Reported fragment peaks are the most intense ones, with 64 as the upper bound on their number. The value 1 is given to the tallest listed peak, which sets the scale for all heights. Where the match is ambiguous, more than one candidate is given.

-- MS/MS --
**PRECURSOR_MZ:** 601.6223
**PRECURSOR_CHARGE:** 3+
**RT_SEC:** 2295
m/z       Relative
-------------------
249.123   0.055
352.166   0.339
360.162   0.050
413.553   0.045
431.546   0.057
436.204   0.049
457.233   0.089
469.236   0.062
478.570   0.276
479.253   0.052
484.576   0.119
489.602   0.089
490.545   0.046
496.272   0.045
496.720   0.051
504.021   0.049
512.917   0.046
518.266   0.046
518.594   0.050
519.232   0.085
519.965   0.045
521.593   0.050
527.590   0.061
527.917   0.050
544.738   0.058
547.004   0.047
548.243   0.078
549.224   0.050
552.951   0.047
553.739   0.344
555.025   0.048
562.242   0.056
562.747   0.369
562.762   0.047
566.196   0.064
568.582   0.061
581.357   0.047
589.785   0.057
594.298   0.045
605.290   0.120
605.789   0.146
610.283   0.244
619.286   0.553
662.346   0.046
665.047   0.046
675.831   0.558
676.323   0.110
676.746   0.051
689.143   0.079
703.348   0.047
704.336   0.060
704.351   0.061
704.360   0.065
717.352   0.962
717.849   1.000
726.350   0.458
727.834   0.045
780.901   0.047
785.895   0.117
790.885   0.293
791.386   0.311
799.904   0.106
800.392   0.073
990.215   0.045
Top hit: DNQRGHGAGGSSILTFW
Confidence: 90%
Formula: C78H115N25O25
Calculated monoisotopic mass: 1801.8496 Da
Intensity explained: 62%
Bond coverage: 5 of 16
Neutral mass: 1801.845 Da
Order not fixed by the main ion series: D1-S11, F16-W17
Marked peaks: TF internal = 249.123, y(2) = 352.166, b(11)²⁺ = 519.232, b(12)-H2O²⁺ = 553.739, b(12)²⁺ = 562.747, b(13)-H2O²⁺ = 610.283, b(13)²⁺ = 619.286, b(14)²⁺ = 675.831, b(15)-H2O²⁺ = 717.352, b(15)-NH3²⁺ = 717.849, b(15)²⁺ = 726.350, b(16)-H2O²⁺ = 790.885, b(16)-NH3²⁺ = 791.386

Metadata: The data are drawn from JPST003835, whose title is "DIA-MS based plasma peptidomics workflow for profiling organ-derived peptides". The sample is from Mus musculus. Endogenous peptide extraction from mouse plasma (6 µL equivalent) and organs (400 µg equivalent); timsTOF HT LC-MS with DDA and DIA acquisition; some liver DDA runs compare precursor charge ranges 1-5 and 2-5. Sample details: material: pancreas; extract: endogenous peptide extract. Protease treatment was omitted before the peptides were measured. Instrument = timsTOF HT.